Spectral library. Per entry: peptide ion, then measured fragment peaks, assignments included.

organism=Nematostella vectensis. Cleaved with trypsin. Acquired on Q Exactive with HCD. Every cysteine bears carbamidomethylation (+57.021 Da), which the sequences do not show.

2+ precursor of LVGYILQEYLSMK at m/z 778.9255
- 110.072/14
- 120.081/37
- 126.055/2
- 127.039/3
- 129.102/13 y1-H2O
- 130.066/2
- 130.086/2 y1-NH3
- 136.076/38 imm(Y)
- 138.055/8
- 140.046/2
- 141.102/2
- 143.118/2
- 147.113/14 y1
- 156.102/3
- 157.134/9
- 159.092/8
- 168.066/4
- 173.128/2 LS-CO internal
- 175.087/8
- 175.119/7
- 183.113/7 LS-H2O internal
- 185.129/2
- 185.165/100 a2
- 193.097/12 GY-CO internal
- 199.108/2
- 199.180/3 IL-CO internal
- 201.123/40 LS internal
- 204.087/2
- 207.112/2
- 213.160/46 b2
- 221.092/9 GY internal
- 226.118/2
- 227.175/3 IL internal
- 228.133/2
- 229.117/6
- 230.077/8
- 233.164/2
- 242.149/6 LQ internal
- 249.123/2
- 249.160/9 YI-CO internal
- 252.063/6
- 258.108/3 QE internal
- 266.079/3
- 270.181/28 b3
- 274.186/2
- 277.119/4
- 277.153/2 YI internal
- 278.154/7 y2
- 281.222/2
- 284.088/4
- 298.176/2
- 306.159/3
- 320.160/13 VGY internal
- 331.202/3
- 334.178/19 GYI internal
- 345.218/3
- 365.184/27 y3
- 371.192/3 LQE internal
- 377.144/3
- 388.223/3
- 405.251/25 a4
- 421.172/2 QEY internal
- 433.245/13 b4
- 447.257/8 GYIL internal
- 478.266/10 y4
- 501.308/2
- 518.333/3 a5
- 519.256/3
- 533.248/3
- 534.254/3 LQEY internal
- 546.330/7 b5
- 567.312/2
- 579.316/2
- 630.314/2
- 641.334/15 y5
- 647.330/2
- 686.352/2
- 704.361/2
- 705.356/2
- 730.389/3
- 731.387/6
- 752.368/2 y6-H2O
- 770.377/15 y6
- 844.892/3
- 845.405/4
- 867.414/6
- 880.436/3 y7-H2O
- 881.406/8 y7-NH3
- 898.432/16 y7
- 928.437/3
- 987.464/2
- 1011.515/42 y8
- 1032.488/3
- 1067.008/4
- 1124.597/21 y9
- 1126.595/3
- 1287.672/3 y10
- 1288.672/3 y10+i
- 1344.685/32 y11
- 1415.620/2
Reliability: very strong, 99%

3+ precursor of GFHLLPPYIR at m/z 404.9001
- 84.045/7
- 84.081/10
- 86.093/2
- 86.097/100 imm(L/I)
- 87.056/2
- 101.071/3
- 102.055/3
- 104.053/1
- 110.071/11 imm(H)
- 120.081/26 imm(F)
- 129.066/1
- 129.102/11
- 130.065/1
- 130.086/7
- 133.043/6
- 136.076/3 imm(Y)
- 141.102/1
- 143.118/71
- 147.113/10
- 157.061/3
- 157.134/2
- 158.092/1 y1-NH3
- 159.092/6
- 159.113/10
- 166.061/3
- 169.098/3
- 171.113/17
- 173.129/24
- 175.071/3
- 175.119/11 y1
- 177.102/1 a2
- 185.129/1
- 185.165/2
- 187.108/5
- 197.128/4
- 199.180/4
- 201.123/12
- 203.065/4
- 209.103/4
- 209.140/1
- 215.084/1
- 220.109/1
- 225.160/1
- 227.642/3
- 232.111/9
- 233.165/2
- 235.119/19
- 237.134/8
- 246.180/4
- 249.161/1
- 251.150/3
- 258.145/6
- 270.669/5
- 271.174/1 y2-NH3
- 274.663/3 y4(2+)
- 275.169/1
- 276.169/13
- 276.646/1
- 277.119/3
- 284.123/3
- 288.203/5 y2
- 302.134/5
- 306.158/4
- 316.151/5
- 323.189/10 y5(2+)
- 324.144/1 b3-H2O
- 326.171/1
- 333.192/2 b6(2+)
- 334.187/5
- 342.156/9 b3
- 383.241/6
- 387.184/1
- 387.228/1
- 411.217/1
- 421.184/3
- 439.209/4
- 451.265/7 y3
- 454.278/12
- 455.230/6
- 455.292/2
- 456.241/1
- 462.278/10
- 480.293/28
- 505.289/4
- 505.958/3
- 534.268/4
- 548.320/24 y4
- 551.328/4
- 552.294/3
- 556.233/1
- 568.324/5 b5
- 584.248/1
- 627.363/7
- 631.376/1
- 645.367/2 y5
- 697.336/1
- 740.445/4
- 752.461/3
- 855.472/5
- 942.508/6
Reliability: very strong, 99%

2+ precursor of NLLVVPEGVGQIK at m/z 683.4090
- 101.071/11 imm(Q)
- 102.055/19 imm(E)
- 104.053/8
- 110.072/17
- 120.081/28
- 129.102/27 y1-H2O
- 130.086/9 y1-NH3
- 136.076/24
- 145.061/10
- 147.113/12 y1
- 155.082/3
- 155.118/7
- 157.134/5
- 159.091/7
- 173.056/25
- 173.129/7
- 175.119/16
- 183.113/28
- 185.165/11 LV-CO internal
- 187.087/4
- 187.108/8
- 187.144/5
- 191.082/15
- 197.129/9 VP internal
- 200.139/71 a2
- 201.123/6
- 213.160/15 LV internal
- 214.118/5 GVG internal
- 215.139/46
- 223.155/15
- 227.102/5 PE internal
- 227.175/6 LL internal
- 228.097/5
- 228.134/71 b2
- 231.097/4
- 243.133/21
- 251.150/14
- 258.146/4
- 270.144/5
- 282.181/10
- 286.140/7 EGV internal
- 296.196/5 VVP internal
- 313.189/3
- 313.222/14 a3
- 322.155/10
- 323.207/9 b3-H2O
- 324.192/6 b3-NH3
- 327.201/7
- 341.188/4
- 341.218/96 b3
- 350.150/10
- 355.197/5
- 375.233/4
- 383.191/5 VPEG internal
- 410.223/6
- 414.234/11 y8(2+)
- 423.261/5 b4-NH3
- 426.271/5
- 440.287/32 b4
- 445.277/14 y4
- 459.227/5
- 476.220/4
- 476.282/11
- 501.301/8
- 518.259/4
- 568.271/11 PEGVGQ internal
- 601.367/15 y6
- 607.323/16
- 613.285/9
- 656.333/5
- 659.338/4
- 678.359/21
- 681.350/11
- 697.339/8
- 697.672/9
- 735.362/6
- 750.878/6
- 751.376/7
- 780.423/5
- 807.405/20
- 807.922/5
- 810.434/5 y8-NH3
- 827.461/100 y8
- 864.930/7
- 895.954/5
- 903.478/6
- 904.465/11
- 926.529/48 y9
- 930.457/9
- 935.462/14
- 994.995/3
- 995.477/5
- 1015.553/5
- 1016.565/8
- 1025.599/30 y10
- 1045.500/13
- 1116.479/3
- 1138.683/13 y11
- 1149.599/10
- 1278.646/7
Reliability: very strong, 99%